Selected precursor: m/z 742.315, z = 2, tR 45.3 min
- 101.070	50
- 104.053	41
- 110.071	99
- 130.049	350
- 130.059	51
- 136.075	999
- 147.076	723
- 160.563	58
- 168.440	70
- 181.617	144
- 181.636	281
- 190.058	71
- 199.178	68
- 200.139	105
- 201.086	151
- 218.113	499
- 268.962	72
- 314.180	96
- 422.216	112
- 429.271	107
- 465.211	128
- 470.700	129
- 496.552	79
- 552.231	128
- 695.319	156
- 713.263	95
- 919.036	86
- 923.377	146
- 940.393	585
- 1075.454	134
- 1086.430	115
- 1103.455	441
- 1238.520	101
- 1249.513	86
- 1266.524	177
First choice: NLGHTGDMNYYAQ
Certainty: 0.99
PTMs: none
Formula: C63H90N18O22S
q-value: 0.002
Protein match: Importin subunit alpha-1 (IMPA1, Q96321)
Taxon: Arabidopsis thaliana
Fragment assignments:
y1 +Q: 147.076
y2 +A: 218.113
b4: 422.216
b9: 940.393
b9++: 470.700
b10 +Y: 1103.455
b10++: 552.231
b11 +Y: 1266.524
y1-NH3: 130.049
y2-NH3: 201.086
b10-NH3: 1086.430
a2: 200.139
a10: 1075.454
a11: 1238.520
immonium Q: 101.070
immonium M: 104.053
immonium H: 110.071
immonium Y: 136.075

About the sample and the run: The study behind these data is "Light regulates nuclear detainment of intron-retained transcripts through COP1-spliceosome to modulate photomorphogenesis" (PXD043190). Biological source: Arabidopsis thaliana. Digestion enzyme: trypsin. Mass spectrometer Orbitrap Fusion, fragmentation HCD.